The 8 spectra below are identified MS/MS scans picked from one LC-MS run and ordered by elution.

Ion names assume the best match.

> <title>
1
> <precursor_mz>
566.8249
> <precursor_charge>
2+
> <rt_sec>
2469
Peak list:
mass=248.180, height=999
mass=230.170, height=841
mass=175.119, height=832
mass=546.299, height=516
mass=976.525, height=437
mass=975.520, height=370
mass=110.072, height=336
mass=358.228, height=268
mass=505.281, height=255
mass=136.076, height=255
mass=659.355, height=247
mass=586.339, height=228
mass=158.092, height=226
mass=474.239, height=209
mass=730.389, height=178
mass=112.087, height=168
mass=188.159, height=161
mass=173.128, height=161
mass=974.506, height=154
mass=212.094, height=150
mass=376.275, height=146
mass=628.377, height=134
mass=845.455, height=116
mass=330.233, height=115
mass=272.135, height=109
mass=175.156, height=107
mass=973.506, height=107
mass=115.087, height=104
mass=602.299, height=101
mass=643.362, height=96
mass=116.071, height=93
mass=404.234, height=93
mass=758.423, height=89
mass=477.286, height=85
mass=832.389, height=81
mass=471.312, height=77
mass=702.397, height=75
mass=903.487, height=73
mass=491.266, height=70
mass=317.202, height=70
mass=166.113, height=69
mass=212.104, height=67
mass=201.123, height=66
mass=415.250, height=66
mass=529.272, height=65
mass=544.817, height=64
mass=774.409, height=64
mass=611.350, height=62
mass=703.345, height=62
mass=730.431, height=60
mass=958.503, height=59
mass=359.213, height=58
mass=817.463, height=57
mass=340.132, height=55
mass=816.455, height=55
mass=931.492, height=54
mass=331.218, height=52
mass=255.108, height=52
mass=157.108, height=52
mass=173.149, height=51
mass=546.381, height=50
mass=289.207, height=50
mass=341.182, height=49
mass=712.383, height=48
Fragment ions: whole tag at 230.170, y1 at 175.119, b3 at 505.281, b5 at 659.355, y1-NH3 at 158.092, immonium R-NH3 at 112.087, y6 at 628.377, b7 at 845.455, b2 at 404.234, b6 at 758.423, a3 at 477.286, b1 at 317.202, y6-NH3 at 611.350, a6 at 730.431, a7 at 817.463, y8 at 816.455, y1-H2O at 157.108, a1 at 289.207, int PGVS at 341.182
Best hit: (tmt)-SSTPGVSIR (99%)
Monoisotopic mass: 1131.6451 Da; Intensity explained: 34%; Bonds covered: 7 of 8; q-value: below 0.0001; Source protein: Immunoglobulin-like and fibronectin type III domain-containing protein 1 (F7AQY3); Taxon: Equus caballus; Precursor neutral mass: 1131.635 Da

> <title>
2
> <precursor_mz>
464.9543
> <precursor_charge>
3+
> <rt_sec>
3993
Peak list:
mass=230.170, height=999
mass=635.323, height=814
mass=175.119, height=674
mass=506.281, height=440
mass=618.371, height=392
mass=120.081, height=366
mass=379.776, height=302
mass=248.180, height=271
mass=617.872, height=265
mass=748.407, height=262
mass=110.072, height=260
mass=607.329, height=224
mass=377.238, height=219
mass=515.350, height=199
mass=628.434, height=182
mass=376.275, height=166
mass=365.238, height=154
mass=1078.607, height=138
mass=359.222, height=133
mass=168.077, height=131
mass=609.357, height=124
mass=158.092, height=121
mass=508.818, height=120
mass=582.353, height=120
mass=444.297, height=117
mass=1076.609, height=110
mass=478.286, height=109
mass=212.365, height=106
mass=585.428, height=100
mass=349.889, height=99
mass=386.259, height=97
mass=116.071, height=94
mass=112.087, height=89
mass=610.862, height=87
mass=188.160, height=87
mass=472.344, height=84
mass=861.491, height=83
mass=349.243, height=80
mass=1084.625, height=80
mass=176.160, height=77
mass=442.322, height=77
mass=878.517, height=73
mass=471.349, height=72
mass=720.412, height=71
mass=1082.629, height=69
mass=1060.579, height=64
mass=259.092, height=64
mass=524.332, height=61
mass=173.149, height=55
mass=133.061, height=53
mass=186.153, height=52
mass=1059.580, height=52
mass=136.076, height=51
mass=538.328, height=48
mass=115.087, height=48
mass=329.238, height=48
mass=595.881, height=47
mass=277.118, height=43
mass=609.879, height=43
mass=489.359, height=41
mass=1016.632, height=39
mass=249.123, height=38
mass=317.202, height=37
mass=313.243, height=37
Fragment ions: whole tag at 230.170, b3 at 635.323, y1 at 175.119, b2 at 506.281, immonium F at 120.081, y4++ at 379.776, b4 at 748.407, a3 at 607.329, b1 at 377.238, y2-NH3 at 515.350, y3-NH3 at 628.434, y1-NH3 at 158.092, y6++ at 508.818, y5++ at 444.297, a2 at 478.286, immonium R-NH3 at 112.087, b5 at 861.491, a1 at 349.243, int LK(tmt) at 471.349, a4 at 720.412, int EE at 259.092, b6++ at 609.879, y6 at 1016.632
Best hit: (tmt)-FEEILK(tmt)R (99%)
Monoisotopic mass: 1391.8542 Da; Intensity explained: 58%; Bonds covered: 6 of 6; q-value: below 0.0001; Source protein: Creatine kinase M-type (CKM, F7BR99); Taxon: Equus caballus; Precursor neutral mass: 1391.841 Da

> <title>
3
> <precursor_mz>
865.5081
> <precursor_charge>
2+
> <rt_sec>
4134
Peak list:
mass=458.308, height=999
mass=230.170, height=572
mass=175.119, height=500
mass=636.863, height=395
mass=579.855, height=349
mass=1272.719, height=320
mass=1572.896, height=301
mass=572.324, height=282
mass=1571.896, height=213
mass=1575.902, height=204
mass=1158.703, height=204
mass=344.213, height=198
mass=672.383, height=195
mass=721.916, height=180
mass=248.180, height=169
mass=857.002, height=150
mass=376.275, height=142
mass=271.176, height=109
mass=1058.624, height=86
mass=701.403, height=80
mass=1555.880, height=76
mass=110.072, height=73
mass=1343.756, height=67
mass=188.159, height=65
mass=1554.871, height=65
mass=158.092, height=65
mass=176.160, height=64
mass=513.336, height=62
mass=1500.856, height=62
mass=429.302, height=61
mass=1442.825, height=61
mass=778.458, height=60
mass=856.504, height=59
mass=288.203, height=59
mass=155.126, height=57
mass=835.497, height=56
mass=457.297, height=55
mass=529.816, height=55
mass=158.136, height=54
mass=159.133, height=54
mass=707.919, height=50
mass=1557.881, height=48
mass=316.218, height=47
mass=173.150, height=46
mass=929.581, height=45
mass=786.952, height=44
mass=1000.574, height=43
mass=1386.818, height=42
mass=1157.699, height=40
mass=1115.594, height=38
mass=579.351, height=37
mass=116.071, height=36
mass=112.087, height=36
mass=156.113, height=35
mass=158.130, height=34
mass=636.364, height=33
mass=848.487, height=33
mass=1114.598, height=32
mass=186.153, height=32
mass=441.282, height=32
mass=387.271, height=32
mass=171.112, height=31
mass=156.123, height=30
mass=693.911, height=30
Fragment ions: y4 at 458.308, whole tag at 230.170, y1 at 175.119, b7++ at 636.863, y8++ at 579.855, b7 at 1272.719, b3 at 572.324, y8 at 1158.703, b1 at 344.213, b8++ at 672.383, b9++ at 721.916, p-NH3++ at 857.002, y2-NH3 at 271.176, b5 at 1058.624, int DK(tmt)EV at 701.403, b8 at 1343.756, y1-NH3 at 158.092, a2 at 429.302, b9 at 1442.825, b10++ at 778.458, p-H2O++ at 856.504, y2 at 288.203, b2 at 457.297, b5++ at 529.816, a1 at 316.218, b4 at 929.581, y10 at 1386.818, b6 at 1157.699, b6++ at 579.351, immonium R-NH3 at 112.087, y4-NH3 at 441.282, y3 at 387.271, int AV at 171.112, y10++ at 693.911
Best hit: (tmt)-NIDK(tmt)EVDAVLR (99%)
Monoisotopic mass: 1729.0140 Da; Intensity explained: 71%; Bonds covered: 10 of 10; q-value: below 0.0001; Source protein: Carboxymethylenebutenolidase homolog (CMBL, F6UL42); Taxon: Equus caballus; Precursor neutral mass: 1729.002 Da

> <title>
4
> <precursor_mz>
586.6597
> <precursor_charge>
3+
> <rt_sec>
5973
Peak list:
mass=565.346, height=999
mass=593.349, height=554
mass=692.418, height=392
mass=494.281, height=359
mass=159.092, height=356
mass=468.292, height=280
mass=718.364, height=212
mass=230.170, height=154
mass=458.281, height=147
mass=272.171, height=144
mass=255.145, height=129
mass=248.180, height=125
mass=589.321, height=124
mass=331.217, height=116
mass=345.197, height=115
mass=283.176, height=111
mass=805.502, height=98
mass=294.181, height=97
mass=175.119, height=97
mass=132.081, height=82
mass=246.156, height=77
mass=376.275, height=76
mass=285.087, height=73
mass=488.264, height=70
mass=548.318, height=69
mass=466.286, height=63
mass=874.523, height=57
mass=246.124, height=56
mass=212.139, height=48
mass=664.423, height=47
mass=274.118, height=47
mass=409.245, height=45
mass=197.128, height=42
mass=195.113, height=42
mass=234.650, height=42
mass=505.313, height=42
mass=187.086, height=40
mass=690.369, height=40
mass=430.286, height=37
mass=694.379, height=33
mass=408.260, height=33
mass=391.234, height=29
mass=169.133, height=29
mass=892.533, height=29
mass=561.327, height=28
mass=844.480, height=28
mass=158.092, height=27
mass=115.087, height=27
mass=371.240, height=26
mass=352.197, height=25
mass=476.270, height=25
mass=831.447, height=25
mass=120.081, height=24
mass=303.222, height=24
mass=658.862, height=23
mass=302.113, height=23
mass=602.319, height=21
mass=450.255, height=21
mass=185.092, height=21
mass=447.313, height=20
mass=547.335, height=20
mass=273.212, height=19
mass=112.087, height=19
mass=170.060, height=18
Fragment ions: y5 at 565.346, b3 at 593.349, b4 at 692.418, b2 at 494.281, immonium W at 159.092, y4 at 468.292, whole tag at 230.170, y2 at 272.171, y2-NH3 at 255.145, b1 at 331.217, y5++ at 283.176, b5 at 805.502, int PPV at 294.181, y1 at 175.119, y5-NH3 at 548.318, a2 at 466.286, b6-H2O at 874.523, int SW-CO at 246.124, a4 at 664.423, int SW at 274.118, int PV at 197.128, int PP at 195.113, y4++ at 234.650, int PPVP at 391.234, int PV-CO at 169.133, b6 at 892.533, y1-NH3 at 158.092, y3 at 371.240, b2-H2O at 476.270, a1 at 303.222, int WD at 302.113, immonium R-NH3 at 112.087
Best hit: (tmt)-TYVVLSWDPPVPR (99%)
Monoisotopic mass: 1756.9715 Da; Intensity explained: 72%; Bonds covered: 11 of 12; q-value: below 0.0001; Source protein: Myomesin 2 (MYOM2, F7AS17); Taxon: Equus caballus; Precursor neutral mass: 1756.957 Da

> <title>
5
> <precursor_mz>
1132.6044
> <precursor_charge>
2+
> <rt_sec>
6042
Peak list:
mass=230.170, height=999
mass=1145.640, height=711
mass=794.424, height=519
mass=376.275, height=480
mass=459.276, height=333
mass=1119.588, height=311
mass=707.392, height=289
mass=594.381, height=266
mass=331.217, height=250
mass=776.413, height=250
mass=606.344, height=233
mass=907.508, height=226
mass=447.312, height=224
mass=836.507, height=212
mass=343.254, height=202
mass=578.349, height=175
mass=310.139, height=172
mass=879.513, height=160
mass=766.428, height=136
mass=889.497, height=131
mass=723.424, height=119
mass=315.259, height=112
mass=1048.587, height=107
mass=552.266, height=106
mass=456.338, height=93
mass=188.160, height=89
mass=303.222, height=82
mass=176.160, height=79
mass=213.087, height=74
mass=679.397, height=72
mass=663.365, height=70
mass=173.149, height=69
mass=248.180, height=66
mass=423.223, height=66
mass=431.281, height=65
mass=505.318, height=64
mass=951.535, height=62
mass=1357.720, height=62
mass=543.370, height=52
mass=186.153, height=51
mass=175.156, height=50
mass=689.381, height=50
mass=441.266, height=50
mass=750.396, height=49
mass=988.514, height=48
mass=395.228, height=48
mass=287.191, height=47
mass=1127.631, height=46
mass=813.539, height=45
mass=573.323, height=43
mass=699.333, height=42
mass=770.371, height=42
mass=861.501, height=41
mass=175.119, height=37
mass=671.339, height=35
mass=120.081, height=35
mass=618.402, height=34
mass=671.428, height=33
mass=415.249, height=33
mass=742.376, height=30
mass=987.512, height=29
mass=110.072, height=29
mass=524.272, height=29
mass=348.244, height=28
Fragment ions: whole tag at 230.170, y8 at 1145.640, b5 at 794.424, y1 at 376.275, b2 at 459.276, b8 at 1119.588, b4 at 707.392, y3 at 594.381, b1 at 331.217, b5-H2O at 776.413, b3 at 606.344, b6 at 907.508, y2 at 447.312, y5 at 836.507, a3 at 578.349, int PDP at 310.139, a6 at 879.513, a5 at 766.428, b6-H2O at 889.497, y4 at 723.424, y7 at 1048.587, int PPDIE at 552.266, a1 at 303.222, int PD at 213.087, a4 at 679.397, int LPDP at 423.223, a2 at 431.281, y6 at 951.535, y10 at 1357.720, b4-H2O at 689.381, b2-H2O at 441.266, y8-H2O at 1127.631, y8++ at 573.323, int PPDIEF at 699.333, immonium F at 120.081
Best hit: (tmt)-TQFTSLPDPPDIEFAK(tmt) (99%)
Monoisotopic mass: 2263.2142 Da; Intensity explained: 81%; Bonds covered: 14 of 15; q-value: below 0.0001; Source protein: Nebulin (NEB, F6U1P4); Taxon: Equus caballus; Precursor neutral mass: 2263.194 Da

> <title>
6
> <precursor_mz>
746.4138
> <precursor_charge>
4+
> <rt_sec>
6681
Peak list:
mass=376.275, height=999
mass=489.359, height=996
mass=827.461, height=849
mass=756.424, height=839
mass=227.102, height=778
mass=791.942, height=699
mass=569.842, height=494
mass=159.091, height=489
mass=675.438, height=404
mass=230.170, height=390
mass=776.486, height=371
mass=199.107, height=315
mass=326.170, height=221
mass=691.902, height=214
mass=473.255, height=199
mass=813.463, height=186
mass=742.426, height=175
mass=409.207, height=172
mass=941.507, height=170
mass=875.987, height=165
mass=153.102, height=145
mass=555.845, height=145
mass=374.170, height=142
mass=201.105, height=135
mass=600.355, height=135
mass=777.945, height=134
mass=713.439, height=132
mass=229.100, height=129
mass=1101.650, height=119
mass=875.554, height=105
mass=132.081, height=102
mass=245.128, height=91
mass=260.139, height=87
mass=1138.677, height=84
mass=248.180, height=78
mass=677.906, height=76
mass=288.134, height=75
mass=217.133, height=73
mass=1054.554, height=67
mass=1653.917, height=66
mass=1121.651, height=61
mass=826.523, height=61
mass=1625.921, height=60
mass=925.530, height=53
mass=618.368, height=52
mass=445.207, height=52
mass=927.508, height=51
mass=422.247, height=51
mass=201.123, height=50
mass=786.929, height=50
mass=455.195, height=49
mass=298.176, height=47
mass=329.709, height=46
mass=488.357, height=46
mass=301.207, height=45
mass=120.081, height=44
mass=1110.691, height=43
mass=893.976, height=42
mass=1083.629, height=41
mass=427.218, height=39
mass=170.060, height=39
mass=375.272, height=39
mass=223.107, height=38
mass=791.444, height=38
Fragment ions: y1 at 376.275, y2 at 489.359, b14++ at 827.461, b12++ at 756.424, int PE at 227.102, b13++ at 791.942, b9++ at 569.842, immonium W at 159.091, y3 at 675.438, whole tag at 230.170, y4 at 776.486, int PE-CO at 199.107, int PEV at 326.170, b11++ at 691.902, b3 at 473.255, b16++ at 941.507, b15++ at 875.987, int PFE at 374.170, int PM-CO at 201.105, int PM at 229.100, y7 at 1101.650, y5 at 875.554, int PF at 245.128, int TW-CO at 260.139, b9 at 1138.677, int TW at 288.134, int PF-CO at 217.133, b18++ at 1054.554, b14 at 1653.917, b9-NH3 at 1121.651, a14 at 1625.921, b7-NH3 at 925.530, b10++ at 618.368, int PFEA at 445.207, b6++ at 422.247, int VT at 201.123, int PMPE at 455.195, y3-NH3++ at 329.709, b1 at 301.207, immonium F at 120.081, y7-H2O at 1083.629, int PEVT at 427.218
Best hit: (tmt)-AGDTIRVPVPFEAAPMPEVTWLK(tmt) (99%)
Monoisotopic mass: 2981.6454 Da; Intensity explained: 84%; Bonds covered: 16 of 22; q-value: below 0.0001; Precursor neutral mass: 2981.626 Da

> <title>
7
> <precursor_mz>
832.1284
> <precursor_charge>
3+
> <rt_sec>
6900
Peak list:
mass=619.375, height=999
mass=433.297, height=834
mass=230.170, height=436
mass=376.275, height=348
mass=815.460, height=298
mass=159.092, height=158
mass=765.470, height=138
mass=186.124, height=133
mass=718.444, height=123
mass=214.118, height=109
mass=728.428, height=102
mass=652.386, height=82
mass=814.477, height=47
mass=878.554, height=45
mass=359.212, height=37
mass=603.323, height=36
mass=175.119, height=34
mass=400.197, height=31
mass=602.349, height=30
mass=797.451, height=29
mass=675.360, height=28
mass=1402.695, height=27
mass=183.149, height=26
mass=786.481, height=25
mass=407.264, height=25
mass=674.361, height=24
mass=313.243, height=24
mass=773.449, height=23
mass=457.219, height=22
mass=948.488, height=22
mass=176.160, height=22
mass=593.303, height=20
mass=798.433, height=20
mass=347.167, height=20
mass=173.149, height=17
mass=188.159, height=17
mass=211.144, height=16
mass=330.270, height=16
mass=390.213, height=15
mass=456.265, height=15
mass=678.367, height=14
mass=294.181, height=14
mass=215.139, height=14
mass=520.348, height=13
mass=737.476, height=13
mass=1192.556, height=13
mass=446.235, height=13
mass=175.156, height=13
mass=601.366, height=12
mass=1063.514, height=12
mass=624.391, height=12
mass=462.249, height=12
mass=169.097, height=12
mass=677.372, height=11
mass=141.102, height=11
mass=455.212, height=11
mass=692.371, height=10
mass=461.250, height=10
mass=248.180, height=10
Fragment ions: whole tag at 230.170, b5 at 765.470, b4 at 652.386, b6 at 878.554, b1 at 359.212, y1 at 175.119, y12 at 1402.695, y6-H2O at 674.361, y8 at 948.488, y5 at 593.303, y3 at 347.167, b2 at 456.265, a5 at 737.476, y10 at 1192.556, y4 at 446.235, y9 at 1063.514, a4 at 624.391, y6 at 692.371
Best hit: (tmt)-EPPVLIITPLEDQQVFVGDR (90%)
Monoisotopic mass: 2493.3682 Da; Intensity explained: 21%; Bonds covered: 14 of 19; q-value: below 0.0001; Source protein: Myosin-binding protein C, fast-type (MYBPC2, A0A3Q2KR66); Taxon: Equus caballus; Precursor neutral mass: 2493.363 Da

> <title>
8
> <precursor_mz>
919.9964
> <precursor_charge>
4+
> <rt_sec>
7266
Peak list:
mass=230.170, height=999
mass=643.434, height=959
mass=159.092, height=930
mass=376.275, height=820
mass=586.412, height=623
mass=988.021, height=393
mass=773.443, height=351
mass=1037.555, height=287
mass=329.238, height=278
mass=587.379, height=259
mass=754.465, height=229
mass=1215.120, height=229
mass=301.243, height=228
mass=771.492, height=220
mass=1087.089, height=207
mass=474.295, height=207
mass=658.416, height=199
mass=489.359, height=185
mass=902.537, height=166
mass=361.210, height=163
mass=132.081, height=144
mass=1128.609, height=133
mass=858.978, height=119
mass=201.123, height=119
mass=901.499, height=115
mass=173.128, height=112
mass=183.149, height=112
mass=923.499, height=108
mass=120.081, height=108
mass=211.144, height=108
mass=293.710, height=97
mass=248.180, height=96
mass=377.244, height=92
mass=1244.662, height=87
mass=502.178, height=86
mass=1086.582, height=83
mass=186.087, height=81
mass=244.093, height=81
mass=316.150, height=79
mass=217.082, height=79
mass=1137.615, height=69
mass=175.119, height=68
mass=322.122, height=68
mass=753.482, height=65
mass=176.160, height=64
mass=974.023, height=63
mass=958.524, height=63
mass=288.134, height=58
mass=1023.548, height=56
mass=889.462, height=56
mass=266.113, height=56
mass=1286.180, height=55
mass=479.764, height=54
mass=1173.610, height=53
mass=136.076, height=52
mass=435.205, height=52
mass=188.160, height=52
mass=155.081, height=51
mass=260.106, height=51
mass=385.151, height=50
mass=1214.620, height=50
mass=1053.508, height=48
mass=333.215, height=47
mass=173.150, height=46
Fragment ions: whole tag at 230.170, y4 at 643.434, immonium W at 159.092, y1 at 376.275, y3 at 586.412, b13++ at 988.021, b5 at 773.443, b14++ at 1037.555, b3 at 587.379, y5-NH3 at 754.465, y5 at 771.492, b15++ at 1087.089, b2 at 474.295, b4 at 658.416, y2 at 489.359, y6 at 902.537, b1 at 361.210, b16-H2O++ at 1128.609, b11++ at 858.978, int VT at 201.123, b6 at 901.499, int VT-CO at 173.128, int PL-CO at 183.149, b12++ at 923.499, int PL at 211.144, y3++ at 293.710, b18++ at 1244.662, b8 at 1086.582, int QG at 186.087, int DQ at 244.093, int TVD at 316.150, int DT at 217.082, b16++ at 1137.615, b7 at 958.524, int TW at 288.134, b19-H2O++ at 1286.180, b9 at 1173.610, int GP at 155.081, int MQ at 260.106, a1 at 333.215
Best hit: (tmt)-MLLADQGQSWK(tmt)EEVVTVDTWMQGPLK(tmt) (99%)
Monoisotopic mass: 3675.9613 Da; Intensity explained: 81%; Bonds covered: 22 of 25; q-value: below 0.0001; Source protein: Glutathione S-transferase (LOC100053249, F6VSN2); Taxon: Equus caballus; Precursor neutral mass: 3675.956 Da

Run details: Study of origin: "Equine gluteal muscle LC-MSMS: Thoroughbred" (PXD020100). The material is from Equus caballus. Snap-frozen gluteus medius lysed in RIPA with protease inhibitors, FASP trypsin digestion, TMT11 labelling, fractionation, 125 min PepMap RSLC nanoLC, Q Exactive HF-X, top-20 HCD (120k MS1, 45k MS2). Sample conditions: strain: Thoroughbred; material: gluteus medius muscle; mixed groups: 5 RER-susceptible and 5 control horses in one TMT11 multiplex. Digestion was done with trypsin.